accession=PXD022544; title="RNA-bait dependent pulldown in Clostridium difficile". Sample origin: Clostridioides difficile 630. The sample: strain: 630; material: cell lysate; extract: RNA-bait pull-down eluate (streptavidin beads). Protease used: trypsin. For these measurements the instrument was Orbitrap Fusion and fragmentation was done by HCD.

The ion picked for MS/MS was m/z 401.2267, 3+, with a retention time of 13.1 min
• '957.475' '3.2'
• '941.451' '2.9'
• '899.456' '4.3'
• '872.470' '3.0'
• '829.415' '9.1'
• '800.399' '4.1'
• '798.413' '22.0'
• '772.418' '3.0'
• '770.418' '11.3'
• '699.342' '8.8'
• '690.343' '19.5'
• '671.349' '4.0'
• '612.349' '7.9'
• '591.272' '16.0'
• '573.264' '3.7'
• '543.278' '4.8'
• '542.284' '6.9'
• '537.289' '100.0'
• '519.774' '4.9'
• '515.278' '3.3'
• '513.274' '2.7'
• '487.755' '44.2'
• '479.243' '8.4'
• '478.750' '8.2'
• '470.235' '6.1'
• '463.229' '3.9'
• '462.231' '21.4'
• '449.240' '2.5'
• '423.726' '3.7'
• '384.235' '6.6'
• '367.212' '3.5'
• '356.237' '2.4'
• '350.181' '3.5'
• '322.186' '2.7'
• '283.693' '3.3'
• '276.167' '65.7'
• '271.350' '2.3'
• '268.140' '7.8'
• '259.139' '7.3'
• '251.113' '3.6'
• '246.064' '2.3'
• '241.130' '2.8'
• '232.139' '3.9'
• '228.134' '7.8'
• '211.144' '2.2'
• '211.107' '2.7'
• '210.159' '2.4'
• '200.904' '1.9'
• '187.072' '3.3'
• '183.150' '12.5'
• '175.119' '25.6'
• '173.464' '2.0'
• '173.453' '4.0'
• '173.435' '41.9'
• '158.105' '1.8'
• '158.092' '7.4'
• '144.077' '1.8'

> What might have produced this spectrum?
KVQRVEGETR, very strong

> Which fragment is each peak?
158.092: y1-NH3 | 175.119: y1 | 187.072: internal-EG | 210.159: b2-H2O | 211.144: b2-NH3 | 228.134: internal-VQ | 259.139: y2-NH3 | 276.167: y2 | 384.235: internal-VQR | 423.726: y7^2 | 462.231: y4 | 478.750: y8-H2O^2 | 479.243: y8-NH3^2 | 487.755: y8^2 | 537.289: y9^2 | 573.264: y5-H2O | 591.272: y5 | 690.343: y6 | 829.415: y7-NH3 | 957.475: y8-NH3

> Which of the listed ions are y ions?
y1, y2, y4, y5, y6, y7, y8 and y9.

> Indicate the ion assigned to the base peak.
m/z 537.289 = y9^2; the last 9 residues (VQRVEGETR), charge 2+.

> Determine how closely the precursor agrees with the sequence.
Error +0.7 ppm vs. calculated m/z 401.2264.

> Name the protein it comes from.
Cell wall binding protein cwp2 (cwp2, Q183M5), residues 521 to 530.